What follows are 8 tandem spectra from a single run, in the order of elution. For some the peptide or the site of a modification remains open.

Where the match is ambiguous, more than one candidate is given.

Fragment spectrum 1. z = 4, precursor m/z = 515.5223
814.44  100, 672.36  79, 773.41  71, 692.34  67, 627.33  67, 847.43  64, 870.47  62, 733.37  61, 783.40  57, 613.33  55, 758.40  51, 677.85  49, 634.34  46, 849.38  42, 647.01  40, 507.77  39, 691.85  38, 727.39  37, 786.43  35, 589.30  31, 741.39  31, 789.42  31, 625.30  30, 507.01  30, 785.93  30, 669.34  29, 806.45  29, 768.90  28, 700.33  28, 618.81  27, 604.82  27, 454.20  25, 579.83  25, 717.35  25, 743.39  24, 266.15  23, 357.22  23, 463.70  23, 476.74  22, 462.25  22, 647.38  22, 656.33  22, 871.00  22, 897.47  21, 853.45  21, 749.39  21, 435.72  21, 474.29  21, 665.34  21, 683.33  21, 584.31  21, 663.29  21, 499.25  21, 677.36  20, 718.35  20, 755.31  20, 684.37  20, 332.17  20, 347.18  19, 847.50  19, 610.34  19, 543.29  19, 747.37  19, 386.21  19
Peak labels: none
Best candidate: unassigned

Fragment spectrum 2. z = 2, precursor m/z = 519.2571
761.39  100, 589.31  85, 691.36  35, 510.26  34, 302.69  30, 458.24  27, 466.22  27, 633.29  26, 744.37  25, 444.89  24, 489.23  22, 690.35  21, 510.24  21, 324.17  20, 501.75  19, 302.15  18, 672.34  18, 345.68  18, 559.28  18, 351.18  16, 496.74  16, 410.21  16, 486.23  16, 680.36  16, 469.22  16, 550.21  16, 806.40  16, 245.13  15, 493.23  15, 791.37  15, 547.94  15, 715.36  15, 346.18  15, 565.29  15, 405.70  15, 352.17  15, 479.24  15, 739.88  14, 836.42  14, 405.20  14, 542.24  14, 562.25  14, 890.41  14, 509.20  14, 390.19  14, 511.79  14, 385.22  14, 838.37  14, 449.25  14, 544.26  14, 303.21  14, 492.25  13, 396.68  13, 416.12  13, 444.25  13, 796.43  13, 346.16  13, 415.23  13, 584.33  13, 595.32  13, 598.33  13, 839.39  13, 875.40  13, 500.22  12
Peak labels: none
Best candidate: not identified

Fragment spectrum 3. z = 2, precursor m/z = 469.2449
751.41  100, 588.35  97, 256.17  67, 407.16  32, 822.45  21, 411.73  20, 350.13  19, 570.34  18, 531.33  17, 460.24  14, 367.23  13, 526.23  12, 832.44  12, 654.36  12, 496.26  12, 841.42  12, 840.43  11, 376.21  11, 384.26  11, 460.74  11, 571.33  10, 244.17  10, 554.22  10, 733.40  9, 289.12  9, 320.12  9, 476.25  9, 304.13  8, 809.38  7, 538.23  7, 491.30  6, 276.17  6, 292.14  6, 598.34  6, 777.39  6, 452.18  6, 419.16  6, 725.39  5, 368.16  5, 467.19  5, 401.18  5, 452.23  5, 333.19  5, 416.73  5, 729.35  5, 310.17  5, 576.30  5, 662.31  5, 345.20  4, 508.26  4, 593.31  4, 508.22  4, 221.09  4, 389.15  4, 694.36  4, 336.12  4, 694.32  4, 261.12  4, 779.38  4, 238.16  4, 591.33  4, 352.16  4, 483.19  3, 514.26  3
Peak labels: none
Best candidate: none found

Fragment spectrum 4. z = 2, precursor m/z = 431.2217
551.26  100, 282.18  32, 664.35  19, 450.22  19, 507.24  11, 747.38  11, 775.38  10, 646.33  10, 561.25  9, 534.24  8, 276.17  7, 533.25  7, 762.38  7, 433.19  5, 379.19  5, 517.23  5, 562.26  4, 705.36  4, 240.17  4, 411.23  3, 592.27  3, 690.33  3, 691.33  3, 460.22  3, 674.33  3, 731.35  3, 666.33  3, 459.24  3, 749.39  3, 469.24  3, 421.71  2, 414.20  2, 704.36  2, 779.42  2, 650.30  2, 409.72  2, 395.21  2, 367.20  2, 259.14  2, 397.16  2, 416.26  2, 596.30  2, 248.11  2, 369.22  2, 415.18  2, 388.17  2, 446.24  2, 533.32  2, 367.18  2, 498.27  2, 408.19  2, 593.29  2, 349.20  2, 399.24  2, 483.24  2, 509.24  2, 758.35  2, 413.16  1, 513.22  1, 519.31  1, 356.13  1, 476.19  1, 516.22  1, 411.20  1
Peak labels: none
Best candidate: no reliable match

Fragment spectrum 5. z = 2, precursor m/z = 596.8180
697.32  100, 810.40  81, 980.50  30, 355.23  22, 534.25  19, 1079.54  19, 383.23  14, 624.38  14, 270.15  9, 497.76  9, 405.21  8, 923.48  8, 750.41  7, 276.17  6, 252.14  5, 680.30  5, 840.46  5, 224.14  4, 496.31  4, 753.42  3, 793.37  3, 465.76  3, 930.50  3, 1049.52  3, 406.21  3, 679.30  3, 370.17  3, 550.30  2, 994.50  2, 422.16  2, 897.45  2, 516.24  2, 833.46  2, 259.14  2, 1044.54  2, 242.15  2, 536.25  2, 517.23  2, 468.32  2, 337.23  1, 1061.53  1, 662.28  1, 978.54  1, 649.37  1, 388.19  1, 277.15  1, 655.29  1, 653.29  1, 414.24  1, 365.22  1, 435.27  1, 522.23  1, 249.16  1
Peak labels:
- y9+, 1079.54
- b3+ +IAG, 242.15
- b4+ +L, 355.23
- y9-H2O+, 1061.53
- b3-H2O+, 224.14
- b4-H2O+, 337.23
Best candidate: IAGLYEEIER, tentative

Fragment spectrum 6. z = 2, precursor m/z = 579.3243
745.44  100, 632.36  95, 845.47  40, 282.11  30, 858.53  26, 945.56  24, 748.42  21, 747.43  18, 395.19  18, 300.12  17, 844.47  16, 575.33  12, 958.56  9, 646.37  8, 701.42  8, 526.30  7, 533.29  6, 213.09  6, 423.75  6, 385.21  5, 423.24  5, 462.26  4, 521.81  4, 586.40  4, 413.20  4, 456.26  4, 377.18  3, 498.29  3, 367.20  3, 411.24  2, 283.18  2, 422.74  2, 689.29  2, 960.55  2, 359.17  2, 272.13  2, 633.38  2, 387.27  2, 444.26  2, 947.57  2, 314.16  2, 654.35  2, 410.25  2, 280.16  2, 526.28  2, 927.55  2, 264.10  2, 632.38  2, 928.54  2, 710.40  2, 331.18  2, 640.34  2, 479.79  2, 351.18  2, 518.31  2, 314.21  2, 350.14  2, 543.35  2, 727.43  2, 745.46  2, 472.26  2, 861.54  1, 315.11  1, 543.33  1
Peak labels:
- y5+, 543.35
- y7+ +TT, 745.44
- y8+ +L, 858.53
- y9+ +S, 945.56
- b2+ +(-17.03)-QT, 213.09
- b3+ +S, 300.12
- b4+ +L, 413.20
- y7-H2O+, 727.43
- y9-H2O+, 927.55
- y9-NH3+, 928.54
- b3-H2O+, 282.11
- b4-H2O+, 395.19
- a4+, 385.21
Best candidate: (-17.03)-QTSLTTSVIPK, tentative

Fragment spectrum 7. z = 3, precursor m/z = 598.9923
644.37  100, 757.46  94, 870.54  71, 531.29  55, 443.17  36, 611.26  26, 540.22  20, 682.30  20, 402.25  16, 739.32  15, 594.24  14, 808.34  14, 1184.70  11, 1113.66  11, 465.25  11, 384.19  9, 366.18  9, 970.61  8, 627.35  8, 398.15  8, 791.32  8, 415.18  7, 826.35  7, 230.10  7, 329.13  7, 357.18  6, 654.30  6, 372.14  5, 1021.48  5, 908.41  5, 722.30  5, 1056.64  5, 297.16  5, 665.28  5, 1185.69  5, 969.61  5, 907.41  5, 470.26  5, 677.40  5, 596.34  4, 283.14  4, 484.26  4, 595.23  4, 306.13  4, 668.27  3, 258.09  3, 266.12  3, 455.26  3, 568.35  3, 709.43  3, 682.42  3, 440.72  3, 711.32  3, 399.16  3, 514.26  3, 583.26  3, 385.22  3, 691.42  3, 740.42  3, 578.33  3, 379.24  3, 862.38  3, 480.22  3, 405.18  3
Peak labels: none
Best candidate: no reliable match

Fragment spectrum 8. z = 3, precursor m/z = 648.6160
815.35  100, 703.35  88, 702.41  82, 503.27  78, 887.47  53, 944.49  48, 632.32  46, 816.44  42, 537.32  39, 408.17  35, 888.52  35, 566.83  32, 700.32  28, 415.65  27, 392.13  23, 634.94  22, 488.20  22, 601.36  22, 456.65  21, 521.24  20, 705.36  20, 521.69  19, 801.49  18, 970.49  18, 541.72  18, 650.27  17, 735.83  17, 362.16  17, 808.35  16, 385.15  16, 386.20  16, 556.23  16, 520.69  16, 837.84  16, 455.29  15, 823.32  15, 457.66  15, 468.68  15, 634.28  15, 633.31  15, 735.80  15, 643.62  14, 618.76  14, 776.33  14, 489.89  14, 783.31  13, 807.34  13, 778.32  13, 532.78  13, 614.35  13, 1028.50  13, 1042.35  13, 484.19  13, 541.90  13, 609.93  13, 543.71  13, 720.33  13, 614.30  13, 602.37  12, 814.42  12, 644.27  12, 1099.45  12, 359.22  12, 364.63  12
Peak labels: none
Best candidate: unknown

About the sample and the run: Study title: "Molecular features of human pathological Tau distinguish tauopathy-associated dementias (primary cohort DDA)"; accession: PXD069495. Taxon: Homo sapiens. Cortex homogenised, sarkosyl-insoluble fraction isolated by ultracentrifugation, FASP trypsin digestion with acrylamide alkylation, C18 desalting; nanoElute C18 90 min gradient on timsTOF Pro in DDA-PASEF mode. Sample details: material: cerebral cortex; clinical group: Alzheimer disease; extract: sarkosyl-insoluble fraction. The digesting enzyme was trypsin. What were the spectra measured on? timsTOF Pro.